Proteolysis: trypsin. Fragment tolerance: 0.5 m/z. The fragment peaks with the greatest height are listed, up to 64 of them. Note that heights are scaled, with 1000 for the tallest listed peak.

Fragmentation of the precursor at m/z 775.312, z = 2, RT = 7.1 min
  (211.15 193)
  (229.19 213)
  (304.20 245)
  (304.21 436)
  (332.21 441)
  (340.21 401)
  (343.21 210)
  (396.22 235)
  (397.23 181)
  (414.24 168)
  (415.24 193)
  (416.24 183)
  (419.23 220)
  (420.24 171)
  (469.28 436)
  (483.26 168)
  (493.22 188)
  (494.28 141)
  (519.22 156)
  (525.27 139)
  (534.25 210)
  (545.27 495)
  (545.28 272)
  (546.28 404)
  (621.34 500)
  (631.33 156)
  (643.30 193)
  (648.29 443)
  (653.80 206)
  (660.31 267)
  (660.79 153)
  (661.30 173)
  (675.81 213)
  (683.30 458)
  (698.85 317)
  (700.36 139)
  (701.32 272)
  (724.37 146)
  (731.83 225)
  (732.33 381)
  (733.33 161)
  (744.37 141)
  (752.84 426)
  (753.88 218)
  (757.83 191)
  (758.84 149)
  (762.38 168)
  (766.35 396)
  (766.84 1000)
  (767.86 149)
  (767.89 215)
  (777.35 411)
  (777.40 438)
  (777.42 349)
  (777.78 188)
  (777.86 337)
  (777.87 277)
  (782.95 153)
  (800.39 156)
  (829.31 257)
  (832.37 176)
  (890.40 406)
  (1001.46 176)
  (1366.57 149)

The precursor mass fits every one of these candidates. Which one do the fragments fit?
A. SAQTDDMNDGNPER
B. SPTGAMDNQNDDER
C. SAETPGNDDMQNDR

Answer: B
Series b and y, matched ions: 2 for A, 11 for B and 3 for C.

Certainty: 0.99
Fragment matches:
- b_6, 545.27
- y_12 2+, 683.30
- y_5, 648.29
- y_2, 304.21
- y_7, 890.40
- p-H2O 2+, 766.35
- b_7, 660.31
- b_5-H2O, 396.22
- y_13 2+, 731.83
- y_3, 419.23
- b_4, 343.21
- y_4, 534.25
- b_5, 414.24
- y_5-NH3, 631.33